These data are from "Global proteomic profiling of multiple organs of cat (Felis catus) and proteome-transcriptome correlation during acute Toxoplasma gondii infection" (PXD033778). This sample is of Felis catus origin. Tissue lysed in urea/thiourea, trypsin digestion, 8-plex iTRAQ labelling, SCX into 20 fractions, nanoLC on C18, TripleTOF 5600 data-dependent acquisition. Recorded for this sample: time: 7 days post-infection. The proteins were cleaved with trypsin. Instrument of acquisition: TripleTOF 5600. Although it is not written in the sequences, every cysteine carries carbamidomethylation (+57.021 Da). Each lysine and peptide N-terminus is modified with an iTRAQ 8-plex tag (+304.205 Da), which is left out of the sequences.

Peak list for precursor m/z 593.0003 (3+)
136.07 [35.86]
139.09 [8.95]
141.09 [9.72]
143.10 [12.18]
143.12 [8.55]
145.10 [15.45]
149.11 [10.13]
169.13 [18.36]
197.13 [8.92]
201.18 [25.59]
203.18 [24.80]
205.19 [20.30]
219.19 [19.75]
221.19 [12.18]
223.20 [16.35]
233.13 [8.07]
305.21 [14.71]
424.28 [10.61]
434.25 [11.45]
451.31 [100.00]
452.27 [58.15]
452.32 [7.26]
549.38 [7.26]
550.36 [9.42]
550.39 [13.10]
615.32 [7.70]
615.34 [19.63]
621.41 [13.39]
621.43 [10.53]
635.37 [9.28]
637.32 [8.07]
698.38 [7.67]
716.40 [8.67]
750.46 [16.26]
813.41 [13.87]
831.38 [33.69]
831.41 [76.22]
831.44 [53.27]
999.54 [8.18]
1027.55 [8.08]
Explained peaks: {"y1 +K": 451.31, "y2 +V": 550.39, "y3 +A": 621.43, "y4 +E": 750.46, "b1 +F": 452.27, "b2 +Y": 615.34, "b3 +T": 716.40, "b4 +D": 831.41, "b6 +PV": 1027.55, "b3-H2O": 698.38, "b4-H2O": 813.41, "a1": 424.28, "int(PV-CO)": 169.13, "int(PV)": 197.13, "immonium Y": 136.07}
ID: FYTDPVEAVK
P(correct): 0.99
Precursor mass error: -7.2 ppm
Intensity explained: 52%
Bond coverage: 8 of 9
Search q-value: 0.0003
Taxon: Felis catus
Residues whose order the peaks leave open: P5-V6